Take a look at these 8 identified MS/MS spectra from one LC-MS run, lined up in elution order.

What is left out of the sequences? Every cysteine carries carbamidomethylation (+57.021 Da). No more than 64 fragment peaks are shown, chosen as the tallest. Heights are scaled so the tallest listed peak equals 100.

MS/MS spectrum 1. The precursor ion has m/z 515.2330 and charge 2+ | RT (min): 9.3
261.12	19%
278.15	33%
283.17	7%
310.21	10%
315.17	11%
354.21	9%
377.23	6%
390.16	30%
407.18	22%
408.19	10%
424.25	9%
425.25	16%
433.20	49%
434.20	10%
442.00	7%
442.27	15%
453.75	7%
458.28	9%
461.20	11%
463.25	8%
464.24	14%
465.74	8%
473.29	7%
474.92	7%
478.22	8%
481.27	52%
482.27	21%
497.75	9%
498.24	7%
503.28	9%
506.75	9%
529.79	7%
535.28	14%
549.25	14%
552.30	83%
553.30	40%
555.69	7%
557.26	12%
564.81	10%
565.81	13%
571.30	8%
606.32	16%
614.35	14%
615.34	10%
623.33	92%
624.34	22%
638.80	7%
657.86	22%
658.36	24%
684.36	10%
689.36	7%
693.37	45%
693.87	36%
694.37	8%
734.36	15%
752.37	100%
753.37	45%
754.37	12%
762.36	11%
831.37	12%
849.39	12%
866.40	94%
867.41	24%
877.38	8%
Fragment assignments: b2-NH3 (261.12), b2 (278.15), y2 (310.21), b3-NH3 (390.16), b3 (407.18), y3 (424.25), b4-NH3 (461.20), y4-H2O (463.25), y4-NH3 (464.24), b4 (478.22), y4 (481.27), y4 isotope (482.27), y5-NH3 (535.28), b5 (549.25), y5 (552.30), y5 isotope (553.30), b6 (606.32), y6 (623.33), y6 isotope (624.34), y7-H2O (734.36), y7 (752.37), y7 isotope (753.37), b8-NH3 (831.37), y8-NH3 (849.39), y8 (866.40), y8 isotope (867.41)
Peptide candidates:
- YNEAAGNKY [high]
Protein match: Tubulin beta-2A chain (TUBB2A, Q13885)

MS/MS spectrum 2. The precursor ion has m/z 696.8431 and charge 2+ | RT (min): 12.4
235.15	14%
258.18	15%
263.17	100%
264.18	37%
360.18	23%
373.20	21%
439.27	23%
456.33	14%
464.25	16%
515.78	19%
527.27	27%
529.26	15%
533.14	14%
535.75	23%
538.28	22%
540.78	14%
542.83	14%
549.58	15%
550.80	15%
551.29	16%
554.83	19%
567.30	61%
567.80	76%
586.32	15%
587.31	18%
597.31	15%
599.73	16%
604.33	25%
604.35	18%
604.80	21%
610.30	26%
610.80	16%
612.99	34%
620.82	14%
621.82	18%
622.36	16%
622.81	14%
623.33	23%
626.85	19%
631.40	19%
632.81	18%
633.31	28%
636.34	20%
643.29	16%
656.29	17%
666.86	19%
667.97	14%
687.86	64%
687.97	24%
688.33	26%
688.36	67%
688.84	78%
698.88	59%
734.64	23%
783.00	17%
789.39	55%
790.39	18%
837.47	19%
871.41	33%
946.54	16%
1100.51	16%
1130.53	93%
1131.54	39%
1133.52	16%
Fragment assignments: y2 (263.17), a3 or y3-H2O (360.18), y10(2+) (567.30), b5-H2O (586.32), b5-NH3 (587.31), b5 (604.33), y11(2+) (632.81), precursor-H2O(2+) (687.86), y7 (789.39), y7 isotope (790.39), b10 (1130.53), b10 isotope (1131.54), y10 (1133.52)
Peptide candidates:
- KMKSEPDKADPF [fairly high]
Protein match: Nucleosome assembly protein 1-like 4 (NAP1L4, Q99733)

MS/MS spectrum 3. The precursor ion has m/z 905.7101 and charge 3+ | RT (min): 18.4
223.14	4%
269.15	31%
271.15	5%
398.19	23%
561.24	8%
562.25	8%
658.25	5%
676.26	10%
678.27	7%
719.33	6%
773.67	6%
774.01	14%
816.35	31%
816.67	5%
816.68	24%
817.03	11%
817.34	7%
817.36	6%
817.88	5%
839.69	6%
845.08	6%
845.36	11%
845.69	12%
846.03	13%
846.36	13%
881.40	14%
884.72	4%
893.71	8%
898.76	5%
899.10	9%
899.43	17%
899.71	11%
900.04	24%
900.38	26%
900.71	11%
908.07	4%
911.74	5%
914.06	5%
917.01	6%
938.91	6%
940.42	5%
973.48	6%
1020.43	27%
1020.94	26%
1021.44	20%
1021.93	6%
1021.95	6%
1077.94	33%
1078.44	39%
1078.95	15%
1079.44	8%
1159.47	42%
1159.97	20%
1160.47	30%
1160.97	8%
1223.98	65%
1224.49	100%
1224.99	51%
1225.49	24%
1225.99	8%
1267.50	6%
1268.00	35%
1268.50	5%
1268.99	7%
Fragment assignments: y2 (269.15), y3 (398.19), y4 (561.24), y5-H2O (658.25), y5 (676.26), b14(2+) (817.03), b21(3+) (845.69), b7 (846.36), b15(2+) (881.40), y14(2+) (884.72), precursor-H2O(3+) (900.04), b16(2+) (938.91), b17(2+) (1020.94), b18(2+) (1078.44), b19(2+) (1159.47), b20(2+) (1224.49), b21(2+) (1268.00)
Peptide candidates:
- AYQKPEETTRSPDEEDYDYESY [fairly high]
Protein match: Microtubule-associated protein 1B (MAP1B, P46821)

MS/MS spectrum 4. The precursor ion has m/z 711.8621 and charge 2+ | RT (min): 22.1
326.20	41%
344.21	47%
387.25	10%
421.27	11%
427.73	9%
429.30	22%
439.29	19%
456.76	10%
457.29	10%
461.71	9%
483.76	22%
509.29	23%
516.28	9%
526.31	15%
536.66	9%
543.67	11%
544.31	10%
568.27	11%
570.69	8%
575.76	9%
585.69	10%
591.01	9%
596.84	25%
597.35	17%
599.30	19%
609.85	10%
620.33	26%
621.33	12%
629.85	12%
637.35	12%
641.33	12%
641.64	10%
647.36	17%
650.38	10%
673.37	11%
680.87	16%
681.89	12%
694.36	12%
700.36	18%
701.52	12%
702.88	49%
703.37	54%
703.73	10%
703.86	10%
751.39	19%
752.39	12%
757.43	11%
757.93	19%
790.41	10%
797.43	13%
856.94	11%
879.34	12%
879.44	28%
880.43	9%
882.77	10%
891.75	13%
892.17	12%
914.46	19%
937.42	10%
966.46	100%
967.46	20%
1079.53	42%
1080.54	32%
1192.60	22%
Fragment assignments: b3-H2O (326.20), b3 (344.21), a4 (429.30), b4-H2O (439.29), b4 (457.29), y9(2+) (483.76), y5 (509.29), a5 (516.28), b5-H2O (526.31), b5 (544.31), y11(2+) (596.84), y6 (637.35), y12(2+) (647.36), precursor-H2O(2+) (702.88), y7 (751.39), y7 isotope (752.39), y8 (879.44), y8 isotope (880.43), b8 (914.46), y9 (966.46), y9 isotope (967.46), y10 (1079.53), y10 isotope (1080.54), y11 (1192.60)
Peptide candidates:
- ETLLSQNQGGKTF [high]
Protein match: Glutathione S-transferase P (GSTP1, P09211)

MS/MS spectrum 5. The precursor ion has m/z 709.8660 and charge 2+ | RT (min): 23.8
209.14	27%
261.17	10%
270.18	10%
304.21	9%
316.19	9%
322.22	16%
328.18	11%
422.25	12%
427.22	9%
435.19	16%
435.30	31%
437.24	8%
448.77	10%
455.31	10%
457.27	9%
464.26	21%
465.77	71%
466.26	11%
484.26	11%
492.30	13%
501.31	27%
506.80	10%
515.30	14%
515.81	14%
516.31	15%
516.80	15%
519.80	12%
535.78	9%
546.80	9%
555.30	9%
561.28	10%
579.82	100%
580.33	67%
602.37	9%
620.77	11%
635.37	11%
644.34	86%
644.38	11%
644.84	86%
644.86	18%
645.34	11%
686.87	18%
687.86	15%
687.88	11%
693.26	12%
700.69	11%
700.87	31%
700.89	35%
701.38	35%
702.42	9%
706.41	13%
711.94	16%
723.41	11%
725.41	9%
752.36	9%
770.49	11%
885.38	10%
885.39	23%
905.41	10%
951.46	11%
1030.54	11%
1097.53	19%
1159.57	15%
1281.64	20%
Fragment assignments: b2 (209.14), y2 (261.17), b3-H2O (304.21), b3 (322.22), b4 (435.30), b9(2+) (465.77), b5-H2O (516.31), b11(2+) (579.82), b12(2+) (644.34), precursor-H2O(2+) (700.89), b7 (706.41), y7-H2O (752.36), y7 (770.49), y8 (885.39), y10 (1097.53), y12 (1281.64)
Peptide candidates:
- HAIIVDGHSVEEL [high]
Protein match: Transketolase (TKT, P29401)

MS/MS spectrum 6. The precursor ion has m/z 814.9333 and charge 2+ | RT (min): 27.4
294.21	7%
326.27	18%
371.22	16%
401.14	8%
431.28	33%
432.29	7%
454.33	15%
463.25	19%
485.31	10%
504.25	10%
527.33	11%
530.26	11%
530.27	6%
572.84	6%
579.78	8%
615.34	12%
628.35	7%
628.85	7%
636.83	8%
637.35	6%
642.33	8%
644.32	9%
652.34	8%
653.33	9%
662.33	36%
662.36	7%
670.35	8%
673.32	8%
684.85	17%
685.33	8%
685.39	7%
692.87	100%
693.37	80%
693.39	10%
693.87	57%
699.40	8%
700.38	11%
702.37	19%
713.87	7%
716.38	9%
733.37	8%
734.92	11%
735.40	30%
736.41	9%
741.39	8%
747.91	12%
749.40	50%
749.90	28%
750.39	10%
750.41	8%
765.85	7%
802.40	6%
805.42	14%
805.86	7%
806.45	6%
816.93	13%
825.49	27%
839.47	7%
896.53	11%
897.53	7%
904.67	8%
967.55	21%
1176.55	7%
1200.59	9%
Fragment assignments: b3 (326.27), b4 (454.33), y4-NH3 (485.31), b12(2+) (628.35), y5-H2O (644.32), y12(2+) (652.34), y5 (662.33), b13(2+) or y13-H2O(2+) (692.87), y6-NH3 (716.38), y6 (733.37), b14(2+) or y14-H2O(2+) (749.40), precursor-H2O(2+) (805.86), b8 (825.49), b9 (896.53), b9 isotope (897.53), b10 (967.55)
Peptide candidates:
- LLVQGKGEAACQELL [high]
Protein match: Nucleolar protein 3 (NOL3, O60936)

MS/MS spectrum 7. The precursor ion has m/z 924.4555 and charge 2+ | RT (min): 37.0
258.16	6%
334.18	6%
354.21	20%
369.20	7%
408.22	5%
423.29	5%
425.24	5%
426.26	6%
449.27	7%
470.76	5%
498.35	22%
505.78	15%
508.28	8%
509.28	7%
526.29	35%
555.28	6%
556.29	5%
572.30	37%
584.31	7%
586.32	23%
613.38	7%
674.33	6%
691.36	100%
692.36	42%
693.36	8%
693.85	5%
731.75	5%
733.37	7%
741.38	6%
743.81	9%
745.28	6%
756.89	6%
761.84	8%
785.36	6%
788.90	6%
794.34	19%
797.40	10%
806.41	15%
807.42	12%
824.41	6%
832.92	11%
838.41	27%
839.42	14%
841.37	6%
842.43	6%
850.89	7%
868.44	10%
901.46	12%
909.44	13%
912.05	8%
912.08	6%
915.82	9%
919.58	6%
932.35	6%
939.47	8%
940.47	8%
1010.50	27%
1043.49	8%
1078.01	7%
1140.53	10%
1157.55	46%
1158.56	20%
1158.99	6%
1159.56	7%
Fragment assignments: b3 (354.21), b4-NH3 (408.22), b4 (425.24), y4-NH3 (449.27), b5-NH3 (555.28), b5 (572.30), y6-NH3 (674.33), y6 (691.36), y6 isotope (692.36), y7 (838.41), y7 isotope (839.42), b8 (868.44), y8 (909.44), b9 (939.47), b10 (1010.50), b11-NH3 (1140.53), b11 (1157.55), b11 isotope (1158.56)
Peptide candidates:
- QQPAFPAQAAFPQQTAF [fairly high]
Protein match: Arf-GAP domain and FG repeat-containing protein 1 (AGFG1, P52594)

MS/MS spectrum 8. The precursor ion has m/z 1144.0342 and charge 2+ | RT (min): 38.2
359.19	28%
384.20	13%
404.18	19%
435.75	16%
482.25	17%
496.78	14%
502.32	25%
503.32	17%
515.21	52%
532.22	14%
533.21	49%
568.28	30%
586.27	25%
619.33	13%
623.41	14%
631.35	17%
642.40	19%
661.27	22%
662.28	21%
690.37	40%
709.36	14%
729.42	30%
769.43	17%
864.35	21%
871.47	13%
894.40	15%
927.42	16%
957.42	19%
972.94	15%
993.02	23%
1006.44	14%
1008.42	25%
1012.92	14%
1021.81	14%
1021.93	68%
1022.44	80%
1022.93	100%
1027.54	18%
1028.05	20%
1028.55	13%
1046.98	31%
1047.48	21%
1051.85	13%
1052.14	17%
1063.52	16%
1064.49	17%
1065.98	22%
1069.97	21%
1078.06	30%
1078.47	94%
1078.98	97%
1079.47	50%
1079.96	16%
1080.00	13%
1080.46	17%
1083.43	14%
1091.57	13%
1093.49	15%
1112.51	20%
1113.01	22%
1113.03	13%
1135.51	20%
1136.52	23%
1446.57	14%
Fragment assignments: y4 (502.32), b6 (619.33), y5 (631.35), b7 (690.37), b8-H2O (769.43), b18(2+) (1022.44), b10 (1063.52), b19(2+) (1078.98), y9 (1093.49)
Peptide candidates:
- APIHAEAPEFMEM[Oxidation]SVEQEIL [fairly high]
- APIHAEAPEFM[Oxidation]EMSVEQEIL [very low]
Protein match: ATP synthase F(1) complex subunit beta, mitochondrial (ATP5F1B, P06576)

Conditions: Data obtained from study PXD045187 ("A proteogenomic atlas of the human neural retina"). The origin of the sample is Homo sapiens. Retina homogenised, reduced/alkylated, in-solution digestion with trypsin, chymotrypsin or LysC+AspN; Evosep One C18 (30 samples/day), timsTOF Pro 2, positive mode dda-PASEF. Recorded for this sample: material: neural retina; clinical group: healthy (no visual impairment). Digestion protease: chymotrypsin. Instrument for these spectra: timsTOF Pro 2. Fragment m/z values are accurate only to about 0.5.